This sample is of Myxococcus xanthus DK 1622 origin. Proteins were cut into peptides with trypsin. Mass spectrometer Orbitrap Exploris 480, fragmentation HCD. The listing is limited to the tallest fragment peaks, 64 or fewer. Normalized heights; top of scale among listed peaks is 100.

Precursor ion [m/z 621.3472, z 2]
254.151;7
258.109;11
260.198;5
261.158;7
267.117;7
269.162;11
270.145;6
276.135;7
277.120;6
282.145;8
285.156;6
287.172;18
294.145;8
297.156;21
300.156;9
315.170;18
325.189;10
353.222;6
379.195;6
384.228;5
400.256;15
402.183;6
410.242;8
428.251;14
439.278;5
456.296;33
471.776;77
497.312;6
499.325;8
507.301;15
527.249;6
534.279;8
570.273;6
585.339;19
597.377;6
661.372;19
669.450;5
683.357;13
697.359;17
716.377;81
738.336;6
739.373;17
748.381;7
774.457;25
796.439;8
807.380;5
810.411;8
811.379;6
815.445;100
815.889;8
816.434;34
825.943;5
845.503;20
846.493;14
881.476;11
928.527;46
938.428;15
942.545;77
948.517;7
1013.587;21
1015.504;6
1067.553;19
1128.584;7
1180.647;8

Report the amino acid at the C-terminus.
K, that is, lysine.

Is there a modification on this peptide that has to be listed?
Yes, it is modified: carbamidomethylation on C7.

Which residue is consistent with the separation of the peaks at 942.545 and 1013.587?
Observed 71.042, residue mass 71.037, matched to alanine (A).

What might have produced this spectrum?
EVAPALC[+57.0215]QLIK
P(correct): 0.99

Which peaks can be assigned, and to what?
m/z 260.198: y2 +IK
m/z 661.372: y5 +C[+57.0215]QL
m/z 774.457: y6 +L
m/z 845.503: y7 +A
m/z 942.545: y8 +P
m/z 471.776: y8^2
m/z 1013.587: y9 +A
m/z 507.301: y9^2
m/z 300.156: b3 +EVA
m/z 282.145: b3-H2O
m/z 379.195: b4-H2O
m/z 353.222: int. APAL
m/z 402.183: int. LC[+57.0215]Q
m/z 570.273: int. PALC[+57.0215]Q
m/z 683.357: int. PALC[+57.0215]QL